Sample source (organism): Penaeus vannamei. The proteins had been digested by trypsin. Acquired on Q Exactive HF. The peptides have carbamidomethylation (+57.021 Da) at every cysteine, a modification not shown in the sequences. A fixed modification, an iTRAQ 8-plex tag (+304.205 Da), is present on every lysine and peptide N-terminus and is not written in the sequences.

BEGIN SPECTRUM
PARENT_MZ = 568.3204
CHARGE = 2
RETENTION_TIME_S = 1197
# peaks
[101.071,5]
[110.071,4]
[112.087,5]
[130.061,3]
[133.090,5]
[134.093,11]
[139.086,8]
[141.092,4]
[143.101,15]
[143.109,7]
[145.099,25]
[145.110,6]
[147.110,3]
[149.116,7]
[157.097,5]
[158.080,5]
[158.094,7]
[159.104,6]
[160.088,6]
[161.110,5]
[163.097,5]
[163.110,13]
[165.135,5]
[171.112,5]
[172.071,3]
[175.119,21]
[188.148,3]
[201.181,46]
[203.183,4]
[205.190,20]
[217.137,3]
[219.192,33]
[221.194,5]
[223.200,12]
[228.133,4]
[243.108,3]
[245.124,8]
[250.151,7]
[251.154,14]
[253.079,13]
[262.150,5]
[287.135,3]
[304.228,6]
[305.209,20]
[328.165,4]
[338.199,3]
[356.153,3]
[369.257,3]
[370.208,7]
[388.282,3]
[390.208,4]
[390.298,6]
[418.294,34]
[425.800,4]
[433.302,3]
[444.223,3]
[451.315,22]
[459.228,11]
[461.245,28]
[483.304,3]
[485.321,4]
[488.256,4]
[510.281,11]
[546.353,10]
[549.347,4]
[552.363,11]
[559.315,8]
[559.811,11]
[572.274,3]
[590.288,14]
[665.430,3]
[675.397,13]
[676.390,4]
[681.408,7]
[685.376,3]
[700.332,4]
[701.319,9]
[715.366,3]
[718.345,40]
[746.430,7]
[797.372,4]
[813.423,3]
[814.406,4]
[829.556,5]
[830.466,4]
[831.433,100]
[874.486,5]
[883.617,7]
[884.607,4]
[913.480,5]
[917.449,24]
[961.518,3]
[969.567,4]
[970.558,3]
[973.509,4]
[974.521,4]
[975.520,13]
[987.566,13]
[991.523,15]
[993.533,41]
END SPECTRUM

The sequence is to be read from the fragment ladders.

The uncharged mass of the precursor at m/z 568.3204 (2+) is 1134.626 Da.

Series: y; read from: C-terminus; start: water plus a proton (19.018):
y1 175.119: +156.101 = R
y2 262.150: +87.031 = S
y3 390.208: +128.058 = Q
y4 461.245: +71.037 = A
y5 590.288: +129.043 = E
y6 718.345: +128.057 = Q
Taking the last y ion from MH+ leaves 417.29 = L/I with the terminal +304.21

b-ion series, N-terminus onward, starting at 1.007 (a proton):
b1 418.294: +417.287 = L/I with the terminal +304.21
b2 546.353: +128.059 = Q
b3 675.397: +129.044 = E
b4 746.430: +71.033 = A
b5 874.486: +128.056 = Q
b6 961.518: +87.032 = S
Subtract the last b ion from the whole peptide (MH+, less water): 156.10 = R

Peptide: LQEAQSR | calculated mass: 1134.630 Da. The steps do not tell L from I, so the letters chosen there are not shown by the ladders.

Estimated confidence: 99%
Peak assignments: 718.345 is y6; 418.294 is b1; 461.245 is y4; 175.119 is y1; 305.209 is cleaved tag; 590.288 is y5; 675.397 is b3; 559.811 is prec-NH3++; 546.353 is b2; 701.319 is y6-NH3; 245.124 is y2-NH3; 559.315 is prec-H2O++; 746.430 is b4; 158.094 is y1-NH3; 390.298 is a1; 262.150 is y2; 101.071 is imm(Q); 112.087 is imm(R-NH3); 874.486 is b5; 390.208 is y3; 700.332 is y6-H2O; 572.274 is y5-H2O; 287.135 is y5-NH3++; 961.518 is b6; 444.223 is y4-NH3